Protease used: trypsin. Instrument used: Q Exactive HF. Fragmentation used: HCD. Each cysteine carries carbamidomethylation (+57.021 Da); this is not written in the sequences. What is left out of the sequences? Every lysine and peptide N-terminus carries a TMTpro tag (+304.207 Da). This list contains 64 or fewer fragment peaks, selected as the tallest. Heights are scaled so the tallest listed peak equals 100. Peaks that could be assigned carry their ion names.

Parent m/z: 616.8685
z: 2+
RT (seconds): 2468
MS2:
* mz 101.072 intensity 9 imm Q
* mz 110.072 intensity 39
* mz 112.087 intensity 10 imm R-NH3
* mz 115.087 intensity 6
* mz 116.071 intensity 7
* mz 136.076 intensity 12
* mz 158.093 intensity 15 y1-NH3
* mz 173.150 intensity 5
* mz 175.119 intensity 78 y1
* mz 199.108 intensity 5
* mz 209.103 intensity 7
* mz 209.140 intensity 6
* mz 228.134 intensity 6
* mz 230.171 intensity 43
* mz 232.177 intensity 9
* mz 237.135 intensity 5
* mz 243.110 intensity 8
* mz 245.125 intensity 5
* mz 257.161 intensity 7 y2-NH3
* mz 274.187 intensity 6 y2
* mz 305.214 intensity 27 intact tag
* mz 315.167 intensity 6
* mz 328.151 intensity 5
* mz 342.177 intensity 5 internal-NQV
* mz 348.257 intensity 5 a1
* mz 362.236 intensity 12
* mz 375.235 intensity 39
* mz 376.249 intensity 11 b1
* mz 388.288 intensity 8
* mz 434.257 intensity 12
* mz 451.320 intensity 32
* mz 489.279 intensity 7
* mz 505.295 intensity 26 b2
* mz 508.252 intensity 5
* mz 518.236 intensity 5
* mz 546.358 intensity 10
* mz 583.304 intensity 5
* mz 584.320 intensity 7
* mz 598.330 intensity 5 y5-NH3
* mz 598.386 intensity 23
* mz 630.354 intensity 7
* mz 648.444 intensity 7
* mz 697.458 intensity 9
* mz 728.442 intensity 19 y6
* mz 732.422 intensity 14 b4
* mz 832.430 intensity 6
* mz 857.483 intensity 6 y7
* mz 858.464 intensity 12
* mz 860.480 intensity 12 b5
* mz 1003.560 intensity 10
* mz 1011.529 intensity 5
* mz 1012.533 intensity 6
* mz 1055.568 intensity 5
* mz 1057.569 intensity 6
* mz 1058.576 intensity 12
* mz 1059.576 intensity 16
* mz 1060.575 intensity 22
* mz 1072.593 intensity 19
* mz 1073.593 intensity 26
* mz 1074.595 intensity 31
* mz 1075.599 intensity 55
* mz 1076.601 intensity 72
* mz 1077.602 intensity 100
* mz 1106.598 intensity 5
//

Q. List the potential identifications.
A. AELNQVVR [98%]
Probable second peptide in the scan: GPNGLDLSR, charge 2, m/z 616.85; its peaks: y3 (375.235) | b4 (630.354) | b6 (858.464) | b8 (1058.576)